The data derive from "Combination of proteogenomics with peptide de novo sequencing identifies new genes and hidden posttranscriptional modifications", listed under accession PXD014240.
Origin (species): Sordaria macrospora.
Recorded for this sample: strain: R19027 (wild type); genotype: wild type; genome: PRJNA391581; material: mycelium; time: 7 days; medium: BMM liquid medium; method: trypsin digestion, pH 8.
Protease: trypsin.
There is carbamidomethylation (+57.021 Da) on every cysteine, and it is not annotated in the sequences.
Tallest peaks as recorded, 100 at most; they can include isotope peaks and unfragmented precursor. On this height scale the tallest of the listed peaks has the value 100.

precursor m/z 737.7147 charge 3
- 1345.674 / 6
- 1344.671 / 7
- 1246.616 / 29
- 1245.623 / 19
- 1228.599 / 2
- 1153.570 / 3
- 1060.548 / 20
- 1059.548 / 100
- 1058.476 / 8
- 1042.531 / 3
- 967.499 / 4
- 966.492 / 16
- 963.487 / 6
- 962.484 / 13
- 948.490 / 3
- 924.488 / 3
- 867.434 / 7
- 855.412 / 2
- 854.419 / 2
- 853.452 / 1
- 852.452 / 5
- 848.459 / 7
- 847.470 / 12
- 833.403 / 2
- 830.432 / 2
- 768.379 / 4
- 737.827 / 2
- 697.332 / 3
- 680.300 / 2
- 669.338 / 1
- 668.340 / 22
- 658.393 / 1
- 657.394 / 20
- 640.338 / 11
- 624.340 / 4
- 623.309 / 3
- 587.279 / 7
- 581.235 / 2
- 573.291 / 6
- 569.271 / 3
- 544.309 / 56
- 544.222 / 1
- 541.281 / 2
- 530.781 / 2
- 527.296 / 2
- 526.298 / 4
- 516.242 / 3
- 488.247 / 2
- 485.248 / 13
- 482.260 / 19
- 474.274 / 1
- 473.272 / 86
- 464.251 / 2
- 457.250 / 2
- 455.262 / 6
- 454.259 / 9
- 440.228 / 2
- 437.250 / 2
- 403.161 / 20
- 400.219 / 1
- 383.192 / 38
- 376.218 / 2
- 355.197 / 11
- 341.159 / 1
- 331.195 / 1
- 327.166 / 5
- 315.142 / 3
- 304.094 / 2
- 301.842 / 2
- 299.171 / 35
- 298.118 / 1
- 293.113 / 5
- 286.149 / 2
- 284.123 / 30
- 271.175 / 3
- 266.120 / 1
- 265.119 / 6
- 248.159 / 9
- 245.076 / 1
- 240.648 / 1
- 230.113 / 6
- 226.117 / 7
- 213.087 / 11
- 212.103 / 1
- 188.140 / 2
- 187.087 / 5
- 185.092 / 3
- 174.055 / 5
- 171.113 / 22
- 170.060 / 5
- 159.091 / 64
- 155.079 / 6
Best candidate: GLQWPGEVVWPDW(kyn)IAPQTK
How sure: 90%
Mods: oxidation to kynurenine on W13; Molecular formula: C105H151N25O28; Calculated mass: 2210.1160 Da; Precursor mass error: +2.8 ppm; Bonds covered: 14 of 18; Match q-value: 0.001; Organism: Sordaria macrospora; Order not fixed by the main ion series: G1-L2, P5-E7, T18-K19
Fragment ions: 155.08 = internal-PG, 159.09 = Imm-W, 171.11 = b2, 185.09 = internal-PD-CO, 212.10 = internal-QT-H2O, 213.09 = internal-PD, 226.12 = internal-PQ, 230.11 = internal-QT, 248.16 = y2, 271.18 = a3, 284.12 = internal-PGE, 299.17 = b3, 315.14 = internal-QW, 327.17 = internal-PQT, 341.16 = internal-WPG, 376.22 = y3, 383.19 = internal-PGEV, 403.16 = internal-PDW(kyn), 455.26 = y4-H2O, 473.27 = y4, 474.27 = y4 M+1, 482.26 = internal-PGEVV, 485.25 = b4, 516.24 = internal-PDW(kyn)I, 526.30 = y5-H2O, 527.30 = y5-H2O M+1, 544.31 = y5, 587.28 = internal-PDW(kyn)IA, 623.31 = y10^2+, 657.39 = y6, 658.39 = y6 M+1, 668.34 = internal-PGEVVW, 669.34 = internal-PGEVVW M+1, 768.38 = b7, 830.43 = y7-NH3, 847.47 = y7, 855.41 = y15-NH3^2+, 867.43 = b8, 948.49 = b9-H2O, 962.48 = y8, 963.49 = y8 M+1, 966.49 = b9, 967.50 = b9 M+1, 1042.53 = y9-NH3, 1059.55 = y9, 1060.55 = y9 M+1, 1228.60 = y10-NH3, 1245.62 = y10, 1344.67 = y11, 1345.67 = y11 M+1